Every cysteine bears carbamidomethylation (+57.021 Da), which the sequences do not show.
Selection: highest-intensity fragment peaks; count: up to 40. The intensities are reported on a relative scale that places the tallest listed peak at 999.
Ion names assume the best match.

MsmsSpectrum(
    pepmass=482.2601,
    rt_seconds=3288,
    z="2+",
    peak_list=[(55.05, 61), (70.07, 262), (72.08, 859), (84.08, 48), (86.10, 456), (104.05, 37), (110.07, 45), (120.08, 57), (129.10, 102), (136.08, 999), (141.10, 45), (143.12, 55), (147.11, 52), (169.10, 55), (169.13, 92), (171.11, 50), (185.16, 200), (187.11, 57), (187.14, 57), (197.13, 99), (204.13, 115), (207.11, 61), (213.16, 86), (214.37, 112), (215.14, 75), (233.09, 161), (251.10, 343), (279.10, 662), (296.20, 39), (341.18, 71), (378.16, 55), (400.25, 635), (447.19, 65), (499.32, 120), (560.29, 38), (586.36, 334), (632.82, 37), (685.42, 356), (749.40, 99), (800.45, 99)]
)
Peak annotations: 147.11 (y(1)), 204.13 (y(2)), 400.25 (y(4)), 499.32 (y(5)), 586.36 (y(6)), 685.42 (y(7)), 800.45 (y(8)), 279.10 (b(2)), 378.16 (b(3)), 129.10 (y(1)-H2O), 187.11 (y(2)-NH3), 447.19 (b(4)-H2O), 251.10 (a(2)), 169.13 (int(VP-CO)), 197.13 (int(VP)), 296.20 (int(VPV)), 70.07 (imm(P)), 72.08 (imm(V)), 84.08 (imm(K-NH3)), 136.08 (imm(Y))
Top candidate: YDVSVPVGK
Estimated confidence: 0.99
Modifications: none
Calculated mass: 962.5073 Da
Species: Cryptococcus neoformans
Observed mass: 962.506 Da

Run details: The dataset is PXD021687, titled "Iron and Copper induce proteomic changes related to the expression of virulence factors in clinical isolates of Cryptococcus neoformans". This sample is of Cryptococcus neoformans VNI origin. The sample: strain: clinical isolate 2807 (VNI); material: cytoplasmic protein extract of yeast cells; medium: minimal medium. Proteins were subjected to digestion with trypsin. The instrument used was Q Exactive HF.